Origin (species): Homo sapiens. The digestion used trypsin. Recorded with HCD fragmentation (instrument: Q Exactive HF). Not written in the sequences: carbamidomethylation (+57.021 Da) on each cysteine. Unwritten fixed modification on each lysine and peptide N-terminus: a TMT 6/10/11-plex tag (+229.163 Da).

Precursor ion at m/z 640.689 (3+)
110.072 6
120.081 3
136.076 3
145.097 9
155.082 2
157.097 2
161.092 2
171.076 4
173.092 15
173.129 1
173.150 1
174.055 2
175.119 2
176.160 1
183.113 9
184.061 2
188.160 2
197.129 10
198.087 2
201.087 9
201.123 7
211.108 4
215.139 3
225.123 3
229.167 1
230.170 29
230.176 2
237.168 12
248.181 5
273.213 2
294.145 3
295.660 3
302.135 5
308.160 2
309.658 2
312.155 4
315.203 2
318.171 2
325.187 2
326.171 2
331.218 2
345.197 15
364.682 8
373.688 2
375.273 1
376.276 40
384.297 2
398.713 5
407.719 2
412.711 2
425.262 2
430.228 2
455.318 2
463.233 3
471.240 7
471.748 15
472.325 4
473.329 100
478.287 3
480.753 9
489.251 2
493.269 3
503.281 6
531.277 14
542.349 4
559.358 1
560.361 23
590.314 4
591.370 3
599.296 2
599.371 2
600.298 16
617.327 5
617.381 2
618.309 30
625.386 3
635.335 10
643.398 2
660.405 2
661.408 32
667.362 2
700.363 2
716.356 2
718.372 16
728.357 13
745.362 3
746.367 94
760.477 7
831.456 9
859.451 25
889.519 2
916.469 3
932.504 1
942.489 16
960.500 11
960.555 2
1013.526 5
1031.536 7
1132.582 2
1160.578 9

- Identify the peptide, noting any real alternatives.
  DWSQITAEVTSPK
Match probability: 0.99

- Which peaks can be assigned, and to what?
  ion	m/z
int. TA-CO	145.097
int. TA-H2O	155.082
int. TA	173.092
int. VT-CO	173.129
int. VT-H2O	183.113
int. IT-H2O	197.129
int. AE	201.087
int. VT	201.123
int. IT	215.139
cleaved tag	230.170
y2++	237.168
int. TAE	302.135
b1	345.197
y1	376.276
int. SQIT	430.228
y2-H2O	455.318
y2	473.329
a2	503.281
b2	531.277
y3-H2O	542.349
y3	560.361
a3	590.314
b3-H2O	600.298
b3	618.309
y4-H2O	643.398
y4	661.408
a4	718.372
b4-H2O	728.357
b4	746.367
y5	760.477
a5	831.456
b5	859.451
y6	889.519
a6	932.504
b6-H2O	942.489
b6	960.500
y7	960.555
b7-H2O	1013.526
b7	1031.536
a8	1132.582
b8	1160.578

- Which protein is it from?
  Villin-1 (VIL1, P09327), residues 737 to 749.

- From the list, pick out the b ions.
  b1, b2, b3, b4, b5, b6, b7 and b8.